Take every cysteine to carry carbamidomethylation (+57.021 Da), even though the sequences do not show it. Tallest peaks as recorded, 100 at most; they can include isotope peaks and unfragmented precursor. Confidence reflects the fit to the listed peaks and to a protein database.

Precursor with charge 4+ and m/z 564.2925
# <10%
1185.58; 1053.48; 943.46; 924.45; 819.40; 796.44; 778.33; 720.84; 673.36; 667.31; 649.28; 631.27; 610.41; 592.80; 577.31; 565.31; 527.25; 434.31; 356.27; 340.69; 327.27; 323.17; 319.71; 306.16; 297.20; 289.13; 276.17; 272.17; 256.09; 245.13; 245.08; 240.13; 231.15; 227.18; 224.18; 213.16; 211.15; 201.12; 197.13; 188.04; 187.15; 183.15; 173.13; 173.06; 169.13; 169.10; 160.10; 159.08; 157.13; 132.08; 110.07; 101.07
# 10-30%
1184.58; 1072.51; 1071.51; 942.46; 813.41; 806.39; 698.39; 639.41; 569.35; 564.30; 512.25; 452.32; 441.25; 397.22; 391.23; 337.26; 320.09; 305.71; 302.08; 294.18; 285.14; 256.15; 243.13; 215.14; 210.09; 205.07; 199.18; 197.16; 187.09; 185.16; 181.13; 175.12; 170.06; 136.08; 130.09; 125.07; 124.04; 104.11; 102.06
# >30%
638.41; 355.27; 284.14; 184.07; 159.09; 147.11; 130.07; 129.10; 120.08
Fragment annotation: [(147.11, "y1+"), (294.18, "y2+"), (441.25, "y3+"), (569.35, "y4+"), (698.39, "y5+"), (813.41, "y6+"), (942.46, "y7+"), (1071.51, "y8+"), (1184.58, "y9+"), (592.80, "y9++"), (355.27, "b3+"), (452.32, "b4+"), (638.41, "b5+"), (319.71, "b5++"), (129.10, "y1-H2O+"), (130.09, "y1-NH3+"), (276.17, "y2-H2O+"), (340.69, "y5-H2O++"), (924.45, "y7-H2O+"), (1053.48, "y8-H2O+"), (527.25, "y8-H2O++"), (224.18, "b2-H2O+"), (337.26, "b3-H2O+"), (169.13, "b3-H2O++"), (434.31, "b4-H2O+"), (327.27, "a3+"), (610.41, "a5+"), (320.09, "DGM(+15.99) internal"), (397.22, "LPW internal"), (512.25, "PWLD internal"), (102.06, "imm(E)"), (120.08, "imm(F)"), (159.09, "imm(W)"), (160.10, "imm(W) M+1"), (356.27, "b3+ M+1"), (639.41, "b5+ M+1"), (943.46, "y7+ M+1"), (1072.51, "y8+ M+1"), (1185.58, "y9+ M+1")]
Best candidate: KLLPWLDGM(+15.99)LEEDEKFFK - 0.99
PTMs: oxidation on M9; Chemical formula: C106H160N22O30S; Cleavages seen: 12 of 17; Protein: Fructose-bisphosphate aldolase (fba, P53444); Location: 117-134; Protein's organism: Neurospora crassa; Observed mass: 2253.141 Da; Residues whose order the peaks leave open: K1-L3, L6-M9

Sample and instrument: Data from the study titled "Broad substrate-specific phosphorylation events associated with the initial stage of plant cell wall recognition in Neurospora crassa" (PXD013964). This one is from Neurospora crassa. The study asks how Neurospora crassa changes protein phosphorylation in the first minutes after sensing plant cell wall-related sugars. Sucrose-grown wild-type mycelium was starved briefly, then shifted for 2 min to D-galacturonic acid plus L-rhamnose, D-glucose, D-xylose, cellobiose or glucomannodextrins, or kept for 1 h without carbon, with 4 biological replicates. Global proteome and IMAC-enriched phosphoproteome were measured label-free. Sample conditions: strain: FGSC 2489; genotype: wild type; medium: Vogel's salts, pre-grown on 2% sucrose; treatment: D-xylose; dose: 2 mM; time: 2 minute. The enzyme used for digestion was trypsin. Data acquired on Q Exactive.